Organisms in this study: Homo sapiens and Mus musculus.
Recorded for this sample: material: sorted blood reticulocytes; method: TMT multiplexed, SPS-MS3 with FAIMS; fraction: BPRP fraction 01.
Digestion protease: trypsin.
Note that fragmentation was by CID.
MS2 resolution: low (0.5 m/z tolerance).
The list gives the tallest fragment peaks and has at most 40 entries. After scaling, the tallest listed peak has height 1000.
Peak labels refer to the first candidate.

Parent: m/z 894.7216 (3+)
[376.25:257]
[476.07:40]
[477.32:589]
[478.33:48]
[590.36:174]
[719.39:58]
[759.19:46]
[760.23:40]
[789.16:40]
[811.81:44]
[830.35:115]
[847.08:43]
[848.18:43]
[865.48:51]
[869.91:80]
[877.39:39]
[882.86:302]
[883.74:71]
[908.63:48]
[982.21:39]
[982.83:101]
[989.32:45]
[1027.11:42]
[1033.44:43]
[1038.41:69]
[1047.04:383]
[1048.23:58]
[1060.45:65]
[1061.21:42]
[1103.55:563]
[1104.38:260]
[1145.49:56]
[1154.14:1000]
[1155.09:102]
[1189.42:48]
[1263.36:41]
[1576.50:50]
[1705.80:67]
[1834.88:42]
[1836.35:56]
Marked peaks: y(1) +K[TMT6plex] (376.25) | y(2) +T (477.32) | y(3) +I (590.36) | y(4) +E (719.39) | y(11)++ (811.81) | y(15)++ (1027.11) | b(7) (759.19) | b(8) +A (830.35) | b(10) +DD (1060.45) | b(11) +E (1189.42) | b(14) +EEE (1576.50) | b(15) +E (1705.80) | b(17)++ +EE (982.83) | b(18)++ +E (1047.04) | b(19)++ +I (1103.55) | b(20)++ +T (1154.14) | y(2) 13C (478.33)
First choice: ISDGQEEADDEEEEEEEEITK[TMT6plex]
Estimated confidence: 0.99
Alternatives: none found
Formula: C105[13C]4H169N24[15N]O53 | Precursor mass error: +1.0 ppm | Matched intensity: 69% | Cleavages seen: 11 of 20 | Source protein: Protein canopy homolog 4 (Cnpy4, Q8BQ47) | Residues whose order the peaks leave open: I1-E6